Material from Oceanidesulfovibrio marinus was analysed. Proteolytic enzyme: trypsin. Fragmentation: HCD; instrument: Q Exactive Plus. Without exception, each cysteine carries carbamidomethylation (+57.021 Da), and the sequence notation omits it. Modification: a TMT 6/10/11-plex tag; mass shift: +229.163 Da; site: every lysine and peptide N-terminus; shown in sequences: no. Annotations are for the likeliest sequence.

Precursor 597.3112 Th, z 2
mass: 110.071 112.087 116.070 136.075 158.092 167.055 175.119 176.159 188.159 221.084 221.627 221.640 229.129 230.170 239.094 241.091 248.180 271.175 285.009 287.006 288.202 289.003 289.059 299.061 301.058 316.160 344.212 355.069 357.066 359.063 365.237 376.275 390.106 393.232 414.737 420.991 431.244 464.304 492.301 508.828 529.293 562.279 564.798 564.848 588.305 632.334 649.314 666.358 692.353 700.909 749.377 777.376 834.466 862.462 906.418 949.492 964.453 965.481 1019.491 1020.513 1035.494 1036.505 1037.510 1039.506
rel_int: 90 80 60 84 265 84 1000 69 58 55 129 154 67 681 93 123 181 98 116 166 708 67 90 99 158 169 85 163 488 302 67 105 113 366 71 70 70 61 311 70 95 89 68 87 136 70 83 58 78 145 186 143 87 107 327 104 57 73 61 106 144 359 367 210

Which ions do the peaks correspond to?
imm R-NH3 at 112.087; y1-NH3 at 158.092; y1 at 175.119; whole tag at 230.170; y2-NH3 at 271.175; y2 at 288.202; b1 at 344.212; b2 at 431.244; b3 at 562.279; precursor-H2O^2 at 588.305; y5 at 632.334; b4 at 649.314; a5 at 749.377; b5 at 777.376; b6 at 906.418; b7 at 1019.491

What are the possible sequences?
- NSMSQELR: confident

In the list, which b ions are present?
b1, b2, b3, b4, b5, b6 and b7.

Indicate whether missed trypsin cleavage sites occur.
Count: 0.

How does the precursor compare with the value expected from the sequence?
Using the theoretical m/z of 597.3109, one obtains an error of +0.4 ppm.

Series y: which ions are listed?
y1, y2 and y5.